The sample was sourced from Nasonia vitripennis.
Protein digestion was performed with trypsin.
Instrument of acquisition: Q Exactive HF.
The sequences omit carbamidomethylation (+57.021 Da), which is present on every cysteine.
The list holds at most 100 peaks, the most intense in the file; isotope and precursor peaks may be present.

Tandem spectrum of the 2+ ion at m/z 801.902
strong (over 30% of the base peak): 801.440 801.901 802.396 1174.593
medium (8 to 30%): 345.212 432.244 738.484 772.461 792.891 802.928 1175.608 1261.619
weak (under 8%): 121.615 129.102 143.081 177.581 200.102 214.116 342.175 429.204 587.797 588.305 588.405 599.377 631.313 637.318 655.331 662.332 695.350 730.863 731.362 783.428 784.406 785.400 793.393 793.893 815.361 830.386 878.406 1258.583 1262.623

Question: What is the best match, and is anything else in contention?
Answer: {"AAAQSPAKTDTESPTK": 0.99}

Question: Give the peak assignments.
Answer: 345.212 -> y3; 432.244 -> y4; 662.332 -> y6; 878.406 -> y8; 1174.593 -> y11; 587.797 -> y11 2+; 1261.619 -> y12; 631.313 -> y12 2+; 695.350 -> y13 2+; 730.863 -> y14 2+; 143.081 -> b2; 214.116 -> b3; 342.175 -> b4; 429.204 -> b5; 1258.583 -> b13; 129.102 -> y1-H2O; 792.891 -> precursor-H2O 2+; 801.901 -> precursor 2+; 200.102 -> int AQ; 731.362 -> y14 2+ isotope; 793.393 -> precursor-H2O 2+ isotope; 793.893 -> precursor-H2O 2+ 2nd isotope; 802.396 -> precursor 2+ isotope; 1262.623 -> y12 isotope

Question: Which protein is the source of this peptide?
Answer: Uncharacterized protein (A0A7M7LJU2), residues 311 to 326.